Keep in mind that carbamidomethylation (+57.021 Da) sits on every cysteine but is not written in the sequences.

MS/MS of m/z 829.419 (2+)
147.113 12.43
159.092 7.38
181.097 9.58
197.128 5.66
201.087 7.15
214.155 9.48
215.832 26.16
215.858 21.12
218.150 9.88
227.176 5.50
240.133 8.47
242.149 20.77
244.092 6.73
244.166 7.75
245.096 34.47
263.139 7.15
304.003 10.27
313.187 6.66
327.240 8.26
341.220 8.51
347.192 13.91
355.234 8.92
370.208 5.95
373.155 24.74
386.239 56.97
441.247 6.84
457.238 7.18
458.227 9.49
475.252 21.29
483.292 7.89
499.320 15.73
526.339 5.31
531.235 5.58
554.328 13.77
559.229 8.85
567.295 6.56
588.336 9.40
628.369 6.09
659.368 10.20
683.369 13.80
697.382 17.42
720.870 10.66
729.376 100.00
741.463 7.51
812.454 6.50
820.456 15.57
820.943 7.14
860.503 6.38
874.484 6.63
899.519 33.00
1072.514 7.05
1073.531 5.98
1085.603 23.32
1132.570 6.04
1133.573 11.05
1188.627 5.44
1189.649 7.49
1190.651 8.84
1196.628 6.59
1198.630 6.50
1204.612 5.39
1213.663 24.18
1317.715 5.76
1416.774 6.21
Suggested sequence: AEPM(ox)QWASLELPAAK (confidence 0.99)
Modifications: oxidation on M4
Intensity explained: 44%
Source protein: Cysteine and histidine-rich domain-containing protein 1 (CHORDC1, Q29RL2)
Location: 307-321
Ion assignments:
147.113 12.43 <y1>
159.092 7.38 <W immonium>
181.097 9.58 <none>
197.128 5.66 <none>
201.087 7.15 <b2>
214.155 9.48 <none>
215.832 26.16 <none>
215.858 21.12 <none>
218.150 9.88 <y2>
227.176 5.50 <none>
240.133 8.47 <internal PAA>
242.149 20.77 <none>
244.092 6.73 <none>
244.166 7.75 <none>
245.096 34.47 <none>
263.139 7.15 <none>
304.003 10.27 <none>
313.187 6.66 <none>
327.240 8.26 <none>
341.220 8.51 <none>
347.192 13.91 <none>
355.234 8.92 <none>
370.208 5.95 <none>
373.155 24.74 <internal PM(ox)Q>
386.239 56.97 <y4>
441.247 6.84 <none>
457.238 7.18 <none>
458.227 9.49 <none>
475.252 21.29 <none>
483.292 7.89 <none>
499.320 15.73 <y5>
526.339 5.31 <none>
531.235 5.58 <none>
554.328 13.77 <none>
559.229 8.85 <none>
567.295 6.56 <none>
588.336 9.40 <none>
628.369 6.09 <y6>
659.368 10.20 <none>
683.369 13.80 <none>
697.382 17.42 <y13-CH4SO++>
720.870 10.66 <y13-NH3++>
729.376 100.00 <y13++>
741.463 7.51 <none>
812.454 6.50 <none>
820.456 15.57 <none>
820.943 7.14 <none>
860.503 6.38 <none>
874.484 6.63 <none>
899.519 33.00 <y9>
1072.514 7.05 <none>
1073.531 5.98 <none>
1085.603 23.32 <y10>
1132.570 6.04 <none>
1133.573 11.05 <none>
1188.627 5.44 <none>
1189.649 7.49 <none>
1190.651 8.84 <none>
1196.628 6.59 <y11-NH3>
1198.630 6.50 <none>
1204.612 5.39 <none>
1213.663 24.18 <y11>
1317.715 5.76 <none>
1416.774 6.21 <none>

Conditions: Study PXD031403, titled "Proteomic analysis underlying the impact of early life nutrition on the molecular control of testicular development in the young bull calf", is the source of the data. The sample is from Bos taurus. Sample conditions: material: testes parenchyma. Cleaved with trypsin. Spectra were acquired by HCD fragmentation; the instrument was Q Exactive.